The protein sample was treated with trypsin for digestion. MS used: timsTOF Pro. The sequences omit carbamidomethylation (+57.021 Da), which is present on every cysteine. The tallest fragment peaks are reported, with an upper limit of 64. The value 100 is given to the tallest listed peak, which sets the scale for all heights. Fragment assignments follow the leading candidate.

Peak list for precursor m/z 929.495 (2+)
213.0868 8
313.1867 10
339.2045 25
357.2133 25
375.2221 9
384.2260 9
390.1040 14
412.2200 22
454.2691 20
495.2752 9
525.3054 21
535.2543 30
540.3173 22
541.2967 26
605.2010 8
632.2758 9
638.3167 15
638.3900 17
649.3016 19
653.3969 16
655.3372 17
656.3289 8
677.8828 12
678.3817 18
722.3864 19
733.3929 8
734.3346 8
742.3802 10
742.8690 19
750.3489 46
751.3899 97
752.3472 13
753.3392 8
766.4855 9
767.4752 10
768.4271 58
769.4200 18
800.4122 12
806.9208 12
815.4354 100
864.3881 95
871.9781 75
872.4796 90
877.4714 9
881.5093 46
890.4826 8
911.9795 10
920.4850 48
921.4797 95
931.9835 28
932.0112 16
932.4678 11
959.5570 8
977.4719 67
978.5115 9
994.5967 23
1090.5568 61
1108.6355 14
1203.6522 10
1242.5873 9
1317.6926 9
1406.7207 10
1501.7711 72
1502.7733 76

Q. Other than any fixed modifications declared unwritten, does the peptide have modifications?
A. No, none.

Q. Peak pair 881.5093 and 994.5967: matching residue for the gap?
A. A residue mass of 113.0841, that of leucine or isoleucine (L/I), matches the observed gap of 113.0874.

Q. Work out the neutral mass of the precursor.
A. 1856.975 Da, calculated as (m/z − 1.00728) × 2.

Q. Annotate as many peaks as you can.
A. 375.22 = y3+; 535.25 = y4+; 649.30 = y5+; 750.35 = y6+; 864.39 = y7+; 977.47 = y8+; 1090.56 = y9+; 1203.65 = y10+; 1317.69 = y11+; 1501.77 = y13+; 751.39 = y13++; 815.44 = y14++; 871.98 = y15++; 357.21 = b3+; 454.27 = b4+; 541.30 = b5+; 655.34 = b6+; 768.43 = b7+; 881.51 = b8+; 994.60 = b9+; 1108.64 = b10+; 742.38 = b13++; 632.28 = y5-NH3+; 742.87 = y13-NH3++; 806.92 = y14-NH3++; 339.20 = b3-H2O+; 638.32 = b6-NH3+; 920.49 = p-H2O++; 313.19 = KPS internal; 412.22 = PSNL internal; 525.31 = PSNLL internal; 638.39 = PSNLLL internal; 872.48 = y15++ 13C; 1502.77 = y13+ 13C

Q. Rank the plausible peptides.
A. DLKPSNLLLNTNCDLK
Reliability: confident
Runners-up: none close

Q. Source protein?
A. Mitogen-activated protein kinase (EDS130_LOCUS12262, A0A814CV44, Adineta ricciae), residues 904 to 919; it is shared, with other genes numbering 24.